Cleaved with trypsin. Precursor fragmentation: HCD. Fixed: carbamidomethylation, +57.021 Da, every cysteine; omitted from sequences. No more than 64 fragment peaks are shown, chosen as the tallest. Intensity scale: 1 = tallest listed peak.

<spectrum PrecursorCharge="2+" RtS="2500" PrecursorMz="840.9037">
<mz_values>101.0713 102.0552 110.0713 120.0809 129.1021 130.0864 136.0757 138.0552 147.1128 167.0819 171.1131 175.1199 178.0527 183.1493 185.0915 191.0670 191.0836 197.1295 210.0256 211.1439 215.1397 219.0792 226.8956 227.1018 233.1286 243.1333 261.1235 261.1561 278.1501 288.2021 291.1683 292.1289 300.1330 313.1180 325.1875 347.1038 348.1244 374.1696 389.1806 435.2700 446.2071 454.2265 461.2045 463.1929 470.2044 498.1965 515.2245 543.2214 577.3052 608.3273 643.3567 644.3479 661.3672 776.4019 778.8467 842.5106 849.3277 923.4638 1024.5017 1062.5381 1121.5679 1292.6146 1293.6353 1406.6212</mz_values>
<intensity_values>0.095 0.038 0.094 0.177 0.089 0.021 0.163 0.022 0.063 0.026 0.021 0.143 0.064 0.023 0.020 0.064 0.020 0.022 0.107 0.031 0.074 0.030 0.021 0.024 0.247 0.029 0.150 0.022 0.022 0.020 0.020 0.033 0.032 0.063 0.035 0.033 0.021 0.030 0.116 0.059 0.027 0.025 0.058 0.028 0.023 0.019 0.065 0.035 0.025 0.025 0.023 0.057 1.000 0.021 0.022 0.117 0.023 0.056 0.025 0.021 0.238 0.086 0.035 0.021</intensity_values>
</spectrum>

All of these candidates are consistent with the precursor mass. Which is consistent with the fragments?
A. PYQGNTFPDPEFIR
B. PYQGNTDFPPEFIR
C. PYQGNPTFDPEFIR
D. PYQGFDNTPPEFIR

C: PYQGNPTFDPEFIR. How many b and y ions match? 10 for A, 9 for B, 12 for C and 8 for D.

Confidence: 99%
Ions assigned:
101.0713 immonium Q
102.0552 immonium E
120.0809 immonium F
136.0757 immonium Y
175.1199 y1
227.1018 int. PE
233.1286 a2
261.1235 b2
288.2021 y2
292.1289 int. YQ
300.1330 int. QGN
374.1696 int. PEF
389.1806 b3
435.2700 y3
446.2071 b4
461.2045 int. PTFD
463.1929 int. YQGN
543.2214 b5-NH3
643.3567 y5-H2O
644.3479 y5-NH3
661.3672 y5
776.4019 y6
923.4638 y7
1024.5017 y8
1121.5679 y9
1292.6146 y11